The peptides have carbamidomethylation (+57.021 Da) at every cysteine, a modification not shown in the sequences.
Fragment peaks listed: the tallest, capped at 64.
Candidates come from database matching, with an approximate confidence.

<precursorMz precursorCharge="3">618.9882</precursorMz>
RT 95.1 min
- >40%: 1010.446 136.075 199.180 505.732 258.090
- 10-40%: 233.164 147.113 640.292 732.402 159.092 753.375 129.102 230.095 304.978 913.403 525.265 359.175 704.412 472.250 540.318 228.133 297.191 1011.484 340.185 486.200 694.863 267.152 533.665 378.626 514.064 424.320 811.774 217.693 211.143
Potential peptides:
1) GPGLFFILPCIDSYQK 99%
Mods: only the fixed ones
Formula: C88H131N19O23S
Bond coverage: 8 of 15
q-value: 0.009
Measured neutral mass: 1853.943 Da
Order taken from the database: G1-F5, F6-I7, S13-Q15
Fragment annotation: 147.11 [y1 +K] | 525.27 [y4 +SYQ] | 640.29 [y5 +D] | 753.38 [y6 +I] | 913.40 [y7 +C] | 1010.45 [y8 +P] | 505.73 [y8²⁺] | 472.25 [b5] | 732.40 [b7 +FI] | 129.10 [y1-H2O] | 704.41 [a7] | 211.14 [internal LP] | 230.10 [internal PC-CO] | 258.09 [internal PC] | 486.20 [internal PCID] | 136.08 [imm(Y)]

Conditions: Digestion enzyme: trypsin. The fragmentation method was HCD, and the measurements were made on Q Exactive HF-X.